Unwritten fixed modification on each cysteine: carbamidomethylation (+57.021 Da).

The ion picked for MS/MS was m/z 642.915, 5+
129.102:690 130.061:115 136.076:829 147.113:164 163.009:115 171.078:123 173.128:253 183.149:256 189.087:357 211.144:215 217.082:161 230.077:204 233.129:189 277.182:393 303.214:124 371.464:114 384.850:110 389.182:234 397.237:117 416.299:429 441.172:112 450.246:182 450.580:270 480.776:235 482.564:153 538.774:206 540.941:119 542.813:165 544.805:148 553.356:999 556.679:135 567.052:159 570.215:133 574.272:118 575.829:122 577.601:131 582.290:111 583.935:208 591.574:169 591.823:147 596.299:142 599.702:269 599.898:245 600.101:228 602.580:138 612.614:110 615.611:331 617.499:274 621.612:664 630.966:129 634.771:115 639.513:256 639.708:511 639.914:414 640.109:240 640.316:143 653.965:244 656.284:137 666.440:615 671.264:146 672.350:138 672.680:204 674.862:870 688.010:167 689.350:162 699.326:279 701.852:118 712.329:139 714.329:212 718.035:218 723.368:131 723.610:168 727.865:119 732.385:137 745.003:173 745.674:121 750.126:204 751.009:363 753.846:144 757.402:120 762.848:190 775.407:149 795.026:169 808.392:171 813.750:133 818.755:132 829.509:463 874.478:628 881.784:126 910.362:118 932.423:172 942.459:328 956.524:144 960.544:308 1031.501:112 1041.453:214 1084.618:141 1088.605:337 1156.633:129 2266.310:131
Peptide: SESHETSTSLHNITHSNPYQMYIHIRK (near certain)
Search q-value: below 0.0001 | Source protein: Ankyrin repeat domain-containing protein 11 isoform X1 (LOC113494010, A0A7E5VHW3) | Protein's organism: Trichoplusia ni | Neutral mass: 3209.539 Da | Residues whose order the peaks leave open: S1-E2, S7-L10, N12-I13, S16-N17
Labelled peaks:
129.10	y1-H2O
136.08	imm(Y)
147.11	y1
189.09	a2
217.08	b2
277.18	y4++
303.21	y2
389.18	internal-PYQ
416.30	y3
441.17	b4
450.25	y10+++
450.58	y10+++ iso1
480.78	y7++
544.81	y8++
553.36	y4
570.22	b5
582.29	y24^5
599.70	y25^5
599.90	y25^5 iso1
600.10	y25^5 iso2
621.61	b17+++
639.51	precursor-NH3^5
653.97	b18+++
666.44	y5
671.26	b6
672.35	y16+++
672.68	y16+++ iso1
674.86	y10++
712.33	b13++
718.04	y17+++
723.37	y11-NH3++
751.01	b20+++
753.85	b14-H2O++
762.85	b14++
775.41	y12++
829.51	y6
932.42	b24+++
960.54	y7
1041.45	b10-H2O
1088.61	y8

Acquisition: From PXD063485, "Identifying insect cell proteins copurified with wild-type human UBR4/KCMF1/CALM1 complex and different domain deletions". The sample under study is from Trichoplusia ni. Recorded for this sample: strain: High Five cells; material: purified recombinant human UBR4/KCMF1/CALM1 complex with copurified insect proteins; extract: HisTrap affinity and size-exclusion purification. The protease used was trypsin. MS2 spectra: HCD, acquired on Orbitrap Exploris 480.